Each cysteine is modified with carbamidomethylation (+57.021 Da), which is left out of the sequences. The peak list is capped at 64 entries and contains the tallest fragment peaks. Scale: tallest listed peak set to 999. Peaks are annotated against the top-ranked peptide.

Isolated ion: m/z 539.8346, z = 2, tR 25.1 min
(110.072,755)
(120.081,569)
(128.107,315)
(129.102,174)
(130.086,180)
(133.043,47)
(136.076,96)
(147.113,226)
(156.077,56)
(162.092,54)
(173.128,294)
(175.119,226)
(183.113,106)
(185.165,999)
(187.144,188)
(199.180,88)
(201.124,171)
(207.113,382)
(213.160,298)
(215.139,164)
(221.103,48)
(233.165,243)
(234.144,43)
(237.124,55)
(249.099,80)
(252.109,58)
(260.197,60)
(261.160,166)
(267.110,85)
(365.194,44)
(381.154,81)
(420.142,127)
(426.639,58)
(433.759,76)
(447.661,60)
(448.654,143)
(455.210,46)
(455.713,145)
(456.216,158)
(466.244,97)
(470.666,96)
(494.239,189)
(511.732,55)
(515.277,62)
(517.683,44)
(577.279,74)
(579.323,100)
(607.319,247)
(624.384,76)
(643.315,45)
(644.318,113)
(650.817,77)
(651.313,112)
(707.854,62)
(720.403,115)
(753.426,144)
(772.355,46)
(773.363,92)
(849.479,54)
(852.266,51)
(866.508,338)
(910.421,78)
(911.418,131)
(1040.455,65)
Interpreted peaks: 147.113 is y1 +K; 260.197 is y2 +L; 624.384 is y5 +NHI; 753.426 is y6 +E; 866.508 is y7 +L; 433.759 is y7^2; 213.160 is b2 +VI; 129.102 is y1-H2O; 130.086 is y1-NH3; 849.479 is y7-NH3; 185.165 is a2; 365.194 is internal NHI; 381.154 is internal ENH; 494.239 is internal LENH; 110.072 is imm(H)
Best match: VILENHILK
Assignment confidence: 99%
Modified residues: none | Chemical formula: C50H87N13O13 | Monoisotopic mass: 1077.6546 Da | Error: +0.0 ppm | Backbone bonds with an ion: 5 of 8 | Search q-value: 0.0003 | Observed mass: 1077.655 Da | Order taken from the database: V1-I2, N5-I7

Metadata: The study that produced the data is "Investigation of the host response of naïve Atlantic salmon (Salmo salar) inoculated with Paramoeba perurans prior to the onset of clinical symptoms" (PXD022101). Species of origin: Salmo salar. Experimental condition: material: blood serum. Proteins were proteolysed with trypsin. Tandem mass spectra were obtained on Q Exactive by means of HCD fragmentation.